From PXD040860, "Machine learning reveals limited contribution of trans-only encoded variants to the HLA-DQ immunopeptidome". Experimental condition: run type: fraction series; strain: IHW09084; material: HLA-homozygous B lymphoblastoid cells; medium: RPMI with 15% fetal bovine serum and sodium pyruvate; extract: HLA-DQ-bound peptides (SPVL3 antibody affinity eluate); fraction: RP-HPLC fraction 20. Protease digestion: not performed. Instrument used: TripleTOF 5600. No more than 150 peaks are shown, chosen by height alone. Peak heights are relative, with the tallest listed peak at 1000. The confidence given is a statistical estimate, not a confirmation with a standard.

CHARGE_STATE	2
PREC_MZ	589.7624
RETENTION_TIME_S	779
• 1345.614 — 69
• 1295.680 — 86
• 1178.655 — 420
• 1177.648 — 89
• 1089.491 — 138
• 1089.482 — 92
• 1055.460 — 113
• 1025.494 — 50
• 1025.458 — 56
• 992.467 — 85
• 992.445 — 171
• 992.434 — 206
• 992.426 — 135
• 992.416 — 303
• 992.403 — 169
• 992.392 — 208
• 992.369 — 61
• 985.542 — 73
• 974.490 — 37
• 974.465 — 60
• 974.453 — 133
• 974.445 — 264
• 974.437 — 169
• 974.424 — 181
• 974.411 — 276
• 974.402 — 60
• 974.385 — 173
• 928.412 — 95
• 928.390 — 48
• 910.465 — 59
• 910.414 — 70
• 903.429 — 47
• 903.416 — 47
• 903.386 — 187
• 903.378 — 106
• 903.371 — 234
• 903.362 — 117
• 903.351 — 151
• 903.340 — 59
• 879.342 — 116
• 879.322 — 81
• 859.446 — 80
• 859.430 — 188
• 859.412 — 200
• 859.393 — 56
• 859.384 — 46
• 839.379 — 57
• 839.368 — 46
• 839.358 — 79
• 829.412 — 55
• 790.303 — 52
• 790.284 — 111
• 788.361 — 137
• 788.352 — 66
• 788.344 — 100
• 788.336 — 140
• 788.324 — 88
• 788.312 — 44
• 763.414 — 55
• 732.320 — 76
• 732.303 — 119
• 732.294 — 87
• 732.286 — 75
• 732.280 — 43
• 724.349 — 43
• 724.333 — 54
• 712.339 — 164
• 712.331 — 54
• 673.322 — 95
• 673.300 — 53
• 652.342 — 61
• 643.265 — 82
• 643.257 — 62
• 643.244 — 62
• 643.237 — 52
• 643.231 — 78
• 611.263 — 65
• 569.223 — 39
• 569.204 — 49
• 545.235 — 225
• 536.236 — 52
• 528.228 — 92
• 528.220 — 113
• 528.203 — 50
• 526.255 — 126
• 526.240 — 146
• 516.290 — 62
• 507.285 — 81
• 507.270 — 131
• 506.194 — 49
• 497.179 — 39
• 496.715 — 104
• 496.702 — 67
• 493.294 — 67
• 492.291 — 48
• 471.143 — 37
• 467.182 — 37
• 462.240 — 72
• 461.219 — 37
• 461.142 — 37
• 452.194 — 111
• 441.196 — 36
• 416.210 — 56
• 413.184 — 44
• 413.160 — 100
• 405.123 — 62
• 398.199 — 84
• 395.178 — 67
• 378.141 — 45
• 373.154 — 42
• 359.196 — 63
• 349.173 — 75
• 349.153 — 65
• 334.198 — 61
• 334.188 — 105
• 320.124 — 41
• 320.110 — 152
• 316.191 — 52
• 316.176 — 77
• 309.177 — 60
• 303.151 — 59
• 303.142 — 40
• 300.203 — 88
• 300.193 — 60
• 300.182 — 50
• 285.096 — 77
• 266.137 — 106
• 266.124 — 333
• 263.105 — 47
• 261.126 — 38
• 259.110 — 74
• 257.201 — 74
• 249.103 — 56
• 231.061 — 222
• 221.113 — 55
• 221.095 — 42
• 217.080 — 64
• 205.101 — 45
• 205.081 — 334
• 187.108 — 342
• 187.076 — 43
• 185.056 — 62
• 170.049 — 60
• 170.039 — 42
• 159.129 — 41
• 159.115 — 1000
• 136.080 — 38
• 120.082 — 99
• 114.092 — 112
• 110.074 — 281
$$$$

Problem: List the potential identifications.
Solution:
1. SVLM(+15.99)HQFDDA, 0.99

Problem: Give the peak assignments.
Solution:
  110.074 imm(H)
  120.082 imm(F)
  159.115 a2
  187.108 b2
  205.081 y2
  300.193 b3
  320.110 y3
  413.160 int M(+15.99)HQ
  467.182 y4
  496.715 y8++
  526.240 int LM(+15.99)HQ
  528.220 int HQFD
  536.236 b9-H2O++
  545.235 b9++
  712.339 b6
  732.294 y6
  859.412 b7
  879.322 y7
  928.412 y8-CH4SO
  974.402 y8-H2O
  974.437 b8
  992.416 y8
  1089.482 b9

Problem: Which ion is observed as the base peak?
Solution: The annotation at m/z 159.115 is a2, which stands for the first 2 residues (SV), charge 1+, minus CO.